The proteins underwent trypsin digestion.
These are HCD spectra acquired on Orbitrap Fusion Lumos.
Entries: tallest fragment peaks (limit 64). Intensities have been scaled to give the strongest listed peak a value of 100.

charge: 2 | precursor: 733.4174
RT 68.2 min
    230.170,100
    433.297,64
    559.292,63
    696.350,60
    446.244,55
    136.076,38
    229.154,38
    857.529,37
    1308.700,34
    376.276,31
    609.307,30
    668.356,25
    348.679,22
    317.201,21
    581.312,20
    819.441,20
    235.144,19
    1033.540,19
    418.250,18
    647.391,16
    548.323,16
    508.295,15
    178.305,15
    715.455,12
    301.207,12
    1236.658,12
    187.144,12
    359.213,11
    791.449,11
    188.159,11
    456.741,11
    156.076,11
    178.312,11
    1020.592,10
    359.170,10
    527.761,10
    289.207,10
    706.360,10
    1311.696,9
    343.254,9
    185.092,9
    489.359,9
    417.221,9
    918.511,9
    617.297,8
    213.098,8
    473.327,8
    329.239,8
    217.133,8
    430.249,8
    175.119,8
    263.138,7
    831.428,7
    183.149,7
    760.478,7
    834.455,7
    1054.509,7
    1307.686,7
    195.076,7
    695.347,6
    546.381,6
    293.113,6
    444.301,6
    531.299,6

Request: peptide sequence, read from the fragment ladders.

The precursor is at m/z 733.4174, its charge is 2+, and its neutral mass is 1464.820 Da.

The y series goes from the C-terminus, and its starting value is water plus a proton (19.018):
y1 376.276: +357.258 = K(+229.16)
y2 433.297: +57.021 = G
y3 548.323: +115.026 = D
y4 647.391: +99.068 = V
y5 760.478: +113.087 = L/I
y6 857.529: +97.051 = P
y7 1020.592: +163.063 = Y
Spacing between the final y ion and MH+: 445.24 = possibly D + T, or E + S, after taking off the terminal +229.16 (order not shown)

In the b series, reading runs from the N-terminus and begins at a proton (1.007):
b1 317.201: +316.194 = S with the terminal +229.16
b2 446.244: +129.043 = E
b3 609.307: +163.063 = Y
b4 706.360: +97.053 = P
b5 819.441: +113.081 = L/I
b6 918.511: +99.070 = V
b7 1033.540: +115.029 = D
Whole peptide (MH+, less water) minus the last b ion: 414.28 = possibly G + K(+229.16) (order not shown)

The match is the peptide [+229.1629]-SEYPLVDGK[+229.1629]. Its calculated mass is 1464.823 Da. Caveat: nothing in these steps tells L from I.

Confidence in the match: 99%
Peak assignments: 376.276 y1, 433.297 y2, 548.323 y3, 647.391 y4, 760.478 y5, 857.529 y6, 1020.592 y7, 317.201 b1, 446.244 b2, 609.307 b3, 706.360 b4, 819.441 b5, 918.511 b6, 1033.540 b7, 531.299 y3-NH3, 289.207 a1, 418.250 a2, 581.312 a3, 791.449 a5, 136.076 Y immonium, 230.170 tag ion